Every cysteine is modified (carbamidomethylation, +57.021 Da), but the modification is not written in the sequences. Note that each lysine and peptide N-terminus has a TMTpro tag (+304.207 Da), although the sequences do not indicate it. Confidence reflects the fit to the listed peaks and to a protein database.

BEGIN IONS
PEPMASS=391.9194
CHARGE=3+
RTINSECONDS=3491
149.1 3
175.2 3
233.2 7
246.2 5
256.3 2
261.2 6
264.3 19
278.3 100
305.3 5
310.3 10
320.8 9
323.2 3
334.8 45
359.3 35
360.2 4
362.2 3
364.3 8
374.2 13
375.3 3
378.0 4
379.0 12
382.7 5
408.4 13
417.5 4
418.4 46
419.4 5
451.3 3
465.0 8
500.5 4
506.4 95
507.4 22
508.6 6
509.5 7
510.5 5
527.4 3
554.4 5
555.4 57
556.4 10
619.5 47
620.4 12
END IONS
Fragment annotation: y1 175.2, y2 246.2, y3 359.3, y4 506.4, y5 619.5, y5 2+ 310.3, y6 2+ 379.0, b1 418.4, b2 555.4, b2 2+ 278.3, b3 2+ 334.8, b4 2+ 408.4, b5 2+ 465.0, b6 2+ 500.5, a2 527.4, y3 13C 360.2, b1 13C 419.4, y4 13C 507.4, b2 13C 556.4, y5 13C 620.4
Matches:
* LHLFLAR, 99%
Molecular formula: C50[13C]7H93N13[15N]2O11
Calculated mass: 1172.7355 Da
Error: +0.8 ppm
Intensity explained: 82%
From protein: Paraneoplastic antigen Ma1 (PNMA1, Q8ND90)
Position in protein: 105-111
Species: Homo sapiens
Measured neutral mass: 1172.736 Da
Residues whose order the peaks leave open: none

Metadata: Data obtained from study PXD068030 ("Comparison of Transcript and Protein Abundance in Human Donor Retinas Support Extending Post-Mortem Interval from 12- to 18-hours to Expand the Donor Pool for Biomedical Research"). Organism of origin: Homo sapiens. The sample: material: retina (macular punch inferior to fovea); mixed in multiplex: post-mortem interval 12 h and 18 h, 7 donors; fraction: high pH fraction 40% acetonitrile. The proteins had been digested by trypsin. Acquisition details: instrument Orbitrap Eclipse, fragmentation CID. Fragment m/z values are accurate only to about 0.5.